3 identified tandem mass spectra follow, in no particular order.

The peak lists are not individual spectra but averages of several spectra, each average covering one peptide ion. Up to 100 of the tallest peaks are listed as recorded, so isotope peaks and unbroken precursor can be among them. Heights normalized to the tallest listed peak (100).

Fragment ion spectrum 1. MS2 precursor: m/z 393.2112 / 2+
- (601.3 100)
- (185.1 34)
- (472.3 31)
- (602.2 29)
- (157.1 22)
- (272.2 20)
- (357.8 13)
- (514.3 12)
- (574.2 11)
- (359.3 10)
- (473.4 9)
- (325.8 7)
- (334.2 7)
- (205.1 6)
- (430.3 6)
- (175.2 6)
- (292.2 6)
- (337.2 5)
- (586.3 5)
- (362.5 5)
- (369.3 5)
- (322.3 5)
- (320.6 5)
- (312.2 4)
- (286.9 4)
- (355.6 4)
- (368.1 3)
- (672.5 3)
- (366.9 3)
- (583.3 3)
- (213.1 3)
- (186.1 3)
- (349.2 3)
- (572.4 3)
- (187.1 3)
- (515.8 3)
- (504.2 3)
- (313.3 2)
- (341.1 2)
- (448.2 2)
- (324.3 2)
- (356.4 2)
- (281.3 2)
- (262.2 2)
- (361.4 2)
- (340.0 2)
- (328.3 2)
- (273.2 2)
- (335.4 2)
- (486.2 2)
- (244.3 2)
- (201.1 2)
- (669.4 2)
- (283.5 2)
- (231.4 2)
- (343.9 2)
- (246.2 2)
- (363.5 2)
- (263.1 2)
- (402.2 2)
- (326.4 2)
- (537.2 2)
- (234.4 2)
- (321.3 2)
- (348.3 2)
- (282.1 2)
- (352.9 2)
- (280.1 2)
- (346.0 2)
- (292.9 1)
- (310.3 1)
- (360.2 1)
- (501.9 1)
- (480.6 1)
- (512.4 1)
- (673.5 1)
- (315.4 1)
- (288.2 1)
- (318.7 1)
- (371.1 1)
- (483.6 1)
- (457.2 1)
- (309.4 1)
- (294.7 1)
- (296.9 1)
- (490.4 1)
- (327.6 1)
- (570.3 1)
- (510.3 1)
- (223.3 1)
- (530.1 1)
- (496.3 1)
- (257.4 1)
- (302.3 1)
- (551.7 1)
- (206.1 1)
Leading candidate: AIEAEPR
Confidence: fairly high, 95%
Could also be: n/a
Elemental formula: C33H56N10O12
Cleavages seen: 5 of 6
Organism: Escherichia coli
Order not shown by the fragments: A4-E5
Assignments: 601.3 = y5, 185.1 = b2, 472.3 = y4, 602.2 = y5 iso1, 157.1 = y1-H2O or a2, 272.2 = y2, 357.8 = y6²⁺, 514.3 = b5, 473.4 = y4 iso1, 175.2 = y1

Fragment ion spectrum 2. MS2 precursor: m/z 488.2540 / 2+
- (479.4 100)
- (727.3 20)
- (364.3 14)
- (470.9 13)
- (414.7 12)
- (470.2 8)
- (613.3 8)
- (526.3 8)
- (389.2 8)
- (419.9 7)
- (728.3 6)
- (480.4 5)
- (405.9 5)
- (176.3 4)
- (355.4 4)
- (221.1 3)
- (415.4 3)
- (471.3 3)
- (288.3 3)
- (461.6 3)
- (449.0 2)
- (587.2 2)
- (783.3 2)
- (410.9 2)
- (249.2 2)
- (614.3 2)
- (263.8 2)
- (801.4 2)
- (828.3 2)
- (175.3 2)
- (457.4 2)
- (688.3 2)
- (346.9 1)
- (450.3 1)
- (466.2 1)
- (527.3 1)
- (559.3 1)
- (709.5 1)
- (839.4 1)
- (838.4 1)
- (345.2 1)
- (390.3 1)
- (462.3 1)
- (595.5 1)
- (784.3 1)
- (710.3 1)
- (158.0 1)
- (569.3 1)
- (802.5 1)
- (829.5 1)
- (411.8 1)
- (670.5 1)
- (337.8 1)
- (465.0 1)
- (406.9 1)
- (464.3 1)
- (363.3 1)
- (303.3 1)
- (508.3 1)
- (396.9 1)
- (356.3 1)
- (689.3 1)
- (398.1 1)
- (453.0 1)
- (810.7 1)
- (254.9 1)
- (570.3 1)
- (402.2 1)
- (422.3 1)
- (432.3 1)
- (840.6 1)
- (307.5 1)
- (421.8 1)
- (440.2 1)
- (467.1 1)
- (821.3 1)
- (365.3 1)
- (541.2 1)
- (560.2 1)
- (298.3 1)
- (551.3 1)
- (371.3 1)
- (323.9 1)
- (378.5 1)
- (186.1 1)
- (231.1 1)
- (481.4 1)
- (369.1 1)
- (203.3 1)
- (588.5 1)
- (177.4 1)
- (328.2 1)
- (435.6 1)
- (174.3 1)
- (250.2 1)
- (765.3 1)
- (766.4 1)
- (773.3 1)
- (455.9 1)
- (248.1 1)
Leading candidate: FTNSHTIR
Confidence: high, 99%
Could also be: n/a
Elemental formula: C42H66N14O13
Cleavages seen: 6 of 7
Order not shown by the fragments: I7-R8
Assignments: 479.4 = precursor-H2O²⁺, 727.3 = y6, 364.3 = y6²⁺, 414.7 = y7²⁺, 613.3 = y5, 526.3 = y4, 389.2 = y3, 728.3 = y6 iso1, 221.1 = a2, 288.3 = y2, 587.2 = b5, 614.3 = y5 iso1, 527.3 = y4 iso1, 390.3 = y3 iso1

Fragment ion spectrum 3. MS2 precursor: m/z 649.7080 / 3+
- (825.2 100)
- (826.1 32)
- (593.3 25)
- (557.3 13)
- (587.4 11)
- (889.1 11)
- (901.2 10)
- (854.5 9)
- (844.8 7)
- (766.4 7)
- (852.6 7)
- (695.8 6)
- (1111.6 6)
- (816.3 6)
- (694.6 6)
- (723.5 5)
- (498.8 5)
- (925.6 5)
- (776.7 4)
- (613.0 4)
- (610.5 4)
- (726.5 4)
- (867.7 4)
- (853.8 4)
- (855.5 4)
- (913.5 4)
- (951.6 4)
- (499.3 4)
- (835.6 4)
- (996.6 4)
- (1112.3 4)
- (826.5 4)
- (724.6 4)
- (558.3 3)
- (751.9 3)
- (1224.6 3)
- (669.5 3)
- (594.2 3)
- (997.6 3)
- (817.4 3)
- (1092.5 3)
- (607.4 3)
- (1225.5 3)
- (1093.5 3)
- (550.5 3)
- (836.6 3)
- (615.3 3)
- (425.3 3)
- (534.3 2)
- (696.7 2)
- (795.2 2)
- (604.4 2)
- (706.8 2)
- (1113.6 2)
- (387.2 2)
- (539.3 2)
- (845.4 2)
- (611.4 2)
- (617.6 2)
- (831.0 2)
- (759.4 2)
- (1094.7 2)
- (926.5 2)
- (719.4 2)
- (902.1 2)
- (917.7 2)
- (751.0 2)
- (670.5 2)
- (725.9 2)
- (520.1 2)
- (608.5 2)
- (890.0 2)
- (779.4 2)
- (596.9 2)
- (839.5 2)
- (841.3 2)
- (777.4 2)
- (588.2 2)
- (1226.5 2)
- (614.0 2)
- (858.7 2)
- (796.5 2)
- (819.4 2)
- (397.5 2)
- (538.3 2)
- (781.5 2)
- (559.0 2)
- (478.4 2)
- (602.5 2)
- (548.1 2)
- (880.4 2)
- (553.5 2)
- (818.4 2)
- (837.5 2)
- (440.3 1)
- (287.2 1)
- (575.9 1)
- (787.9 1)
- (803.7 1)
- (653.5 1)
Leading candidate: GIKPTLIIDAAC[+57.0215]HPSILK
Confidence: high, 99%
Could also be: n/a
Elemental formula: C88H151N23O24S
Cleavages seen: 12 of 17
Organism: Escherichia coli
Order not shown by the fragments: G1-I2, T5-L6, P14-L17
Assignments: 825.2 = y15²⁺, 593.3 = y16³⁺ or b6-NH3, 557.3 = y5, 587.4 = y16-H2O³⁺ or y16-NH3³⁺, 889.1 = y16²⁺, 901.2 = b17²⁺, 854.5 = y7, 1111.6 = y10, 694.6 = y6, 723.5 = b7, 498.8 = y9²⁺, 925.6 = y8, 776.7 = y14²⁺, 613.0 = y11²⁺, 610.5 = b6, 855.5 = y7 iso1, 951.6 = b9, 996.6 = y9, 558.3 = y5 iso1, 1224.6 = y11, 669.5 = y12²⁺, 1225.5 = y11 iso1, 611.4 = b6 iso1, 926.5 = y8 iso1

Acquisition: Source organism: Escherichia coli. Which fragmentation method? CID. Fragment m/z values are accurate only to about 0.5.